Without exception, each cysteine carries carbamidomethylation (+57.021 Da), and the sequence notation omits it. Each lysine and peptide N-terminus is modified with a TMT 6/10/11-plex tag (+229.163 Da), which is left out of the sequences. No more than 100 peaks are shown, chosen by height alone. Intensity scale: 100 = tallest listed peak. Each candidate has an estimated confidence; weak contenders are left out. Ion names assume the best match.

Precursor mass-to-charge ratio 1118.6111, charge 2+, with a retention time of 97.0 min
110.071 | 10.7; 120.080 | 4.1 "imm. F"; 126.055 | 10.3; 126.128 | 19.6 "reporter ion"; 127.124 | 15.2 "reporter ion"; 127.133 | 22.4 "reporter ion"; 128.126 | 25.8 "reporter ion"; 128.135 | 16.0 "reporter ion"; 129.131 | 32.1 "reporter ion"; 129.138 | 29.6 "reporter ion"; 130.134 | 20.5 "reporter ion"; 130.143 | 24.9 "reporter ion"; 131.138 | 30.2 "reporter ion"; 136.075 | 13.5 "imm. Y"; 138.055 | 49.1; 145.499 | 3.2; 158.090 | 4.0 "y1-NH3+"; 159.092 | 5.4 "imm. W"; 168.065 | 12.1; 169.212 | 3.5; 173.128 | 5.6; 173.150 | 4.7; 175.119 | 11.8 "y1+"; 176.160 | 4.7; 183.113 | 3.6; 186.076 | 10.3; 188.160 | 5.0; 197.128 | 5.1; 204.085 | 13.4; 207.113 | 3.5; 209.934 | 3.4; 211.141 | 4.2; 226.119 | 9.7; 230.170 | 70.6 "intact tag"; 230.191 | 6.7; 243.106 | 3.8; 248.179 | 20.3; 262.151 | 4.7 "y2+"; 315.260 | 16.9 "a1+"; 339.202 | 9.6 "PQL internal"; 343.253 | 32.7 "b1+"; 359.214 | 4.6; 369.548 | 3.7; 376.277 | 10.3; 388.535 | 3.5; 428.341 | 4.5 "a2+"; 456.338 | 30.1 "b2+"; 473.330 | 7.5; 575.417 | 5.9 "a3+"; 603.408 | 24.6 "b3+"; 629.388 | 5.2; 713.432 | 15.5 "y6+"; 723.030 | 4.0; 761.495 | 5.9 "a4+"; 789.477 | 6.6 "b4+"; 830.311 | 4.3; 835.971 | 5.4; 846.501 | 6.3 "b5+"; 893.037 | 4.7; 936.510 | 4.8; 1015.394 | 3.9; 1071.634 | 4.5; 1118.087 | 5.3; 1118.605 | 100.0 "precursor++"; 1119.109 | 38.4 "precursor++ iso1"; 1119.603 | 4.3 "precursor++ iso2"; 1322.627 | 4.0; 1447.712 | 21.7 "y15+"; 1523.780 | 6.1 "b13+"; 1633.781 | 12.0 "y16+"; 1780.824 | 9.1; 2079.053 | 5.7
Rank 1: LLFWGGSYGGAGQPQLISR, probable
Mods: only the fixed ones
Chemical formula: C101[13C]4H159N26[15N]O27
Backbone bonds with an ion: 8 of 18
Protein match: Vitronectin (VTN, Q3ZBS7)
Order taken from the database: G6-Q13, P14-I17

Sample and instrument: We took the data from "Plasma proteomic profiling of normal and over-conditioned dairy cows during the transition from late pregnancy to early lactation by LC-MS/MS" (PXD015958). The origin of the sample is Bos taurus. Sample conditions: strain: Holstein; material: blood plasma. Digested with trypsin. Mass spectrometer: Q Exactive Plus.